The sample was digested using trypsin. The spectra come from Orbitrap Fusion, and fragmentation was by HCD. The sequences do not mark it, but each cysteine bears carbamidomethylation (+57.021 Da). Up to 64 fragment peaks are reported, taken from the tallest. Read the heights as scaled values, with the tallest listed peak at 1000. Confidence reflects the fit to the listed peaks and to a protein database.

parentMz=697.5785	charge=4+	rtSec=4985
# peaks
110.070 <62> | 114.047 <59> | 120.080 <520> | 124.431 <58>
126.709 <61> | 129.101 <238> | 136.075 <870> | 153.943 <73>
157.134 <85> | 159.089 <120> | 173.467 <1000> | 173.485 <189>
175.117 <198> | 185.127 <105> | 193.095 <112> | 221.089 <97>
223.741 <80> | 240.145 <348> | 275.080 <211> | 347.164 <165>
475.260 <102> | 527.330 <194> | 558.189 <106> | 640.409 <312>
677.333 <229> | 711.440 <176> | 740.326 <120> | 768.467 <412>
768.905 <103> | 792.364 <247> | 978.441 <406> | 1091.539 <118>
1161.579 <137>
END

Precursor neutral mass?
The m/z less the proton mass (1.00728), all multiplied by 4, is 2786.285 Da.

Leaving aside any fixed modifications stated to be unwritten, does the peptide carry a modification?
No, there is none to report.

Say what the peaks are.
175.117 (y1); 347.164 (y3); 475.260 (y4); 159.089 (y4 3+); 677.333 (y6); 792.364 (y7); 978.441 (y8); 1091.539 (y9); 740.326 (y12 2+); 527.330 (b5); 640.409 (b6); 711.440 (b7); 768.467 (b8); 1161.579 (b11); 157.134 (int. LA-CO); 185.127 (int. LA); 193.095 (int. GY-CO); 221.089 (int. GY); 275.080 (int. NC); 120.080 (immonium F); 136.075 (immonium Y)

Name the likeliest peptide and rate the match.
SGRLLLAGYDDFNCNIWDAMKGDR
Probability: 99%

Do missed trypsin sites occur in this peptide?
2; cleavage was missed after R3 and K21.

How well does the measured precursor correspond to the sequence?
The mass error is -2.0 ppm, as the calculated m/z is 697.5799.